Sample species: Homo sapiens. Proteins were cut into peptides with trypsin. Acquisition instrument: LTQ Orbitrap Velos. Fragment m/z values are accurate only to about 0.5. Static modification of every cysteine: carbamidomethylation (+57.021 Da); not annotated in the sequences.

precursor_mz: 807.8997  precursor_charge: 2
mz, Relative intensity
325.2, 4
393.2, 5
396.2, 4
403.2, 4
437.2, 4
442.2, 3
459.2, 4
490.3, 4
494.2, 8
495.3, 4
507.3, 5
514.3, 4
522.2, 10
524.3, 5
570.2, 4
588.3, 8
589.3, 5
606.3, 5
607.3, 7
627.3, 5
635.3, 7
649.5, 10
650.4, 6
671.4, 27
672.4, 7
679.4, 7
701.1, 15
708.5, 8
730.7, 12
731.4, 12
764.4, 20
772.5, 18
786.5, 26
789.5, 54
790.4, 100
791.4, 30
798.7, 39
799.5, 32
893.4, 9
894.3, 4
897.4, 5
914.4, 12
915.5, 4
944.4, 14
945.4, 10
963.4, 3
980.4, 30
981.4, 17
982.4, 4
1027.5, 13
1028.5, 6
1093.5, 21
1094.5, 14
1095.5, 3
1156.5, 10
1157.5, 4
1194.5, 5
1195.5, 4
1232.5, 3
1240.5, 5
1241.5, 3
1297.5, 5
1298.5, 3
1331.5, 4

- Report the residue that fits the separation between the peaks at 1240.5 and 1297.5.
  Gap 57.0: glycine (G), residue mass 57.0.

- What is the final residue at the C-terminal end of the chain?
  Arginine, symbol R.

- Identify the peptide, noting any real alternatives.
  {"PGYGFLSENKEFAR": 0.99}

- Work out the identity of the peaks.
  {"y3": 393.2, "y5": 650.4, "y6": 764.4, "y7": 893.4, "y8": 980.4, "y10": 1240.5, "y11": 1297.5, "y11^2+": 649.5, "y12^2+": 730.7, "b6": 635.3, "y8-17": 963.4, "a5": 494.2, "a6": 607.3, "a11": 1194.5, "y4 or b5": 522.2, "y9 or b10": 1093.5, "parent-18^2+": 798.7, "y7 isotope": 894.3, "y8 isotope": 981.4, "y10 isotope": 1241.5, "y11 isotope": 1298.5}

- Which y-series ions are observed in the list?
  y3, y5, y6, y7, y8, y10, y11 and y12.

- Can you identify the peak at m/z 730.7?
  It is y12^2+ at m/z 730.7: the last 12 residues (YGFLSENKEFAR), charge 2+.

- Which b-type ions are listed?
  b6.

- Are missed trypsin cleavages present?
  1, after K10.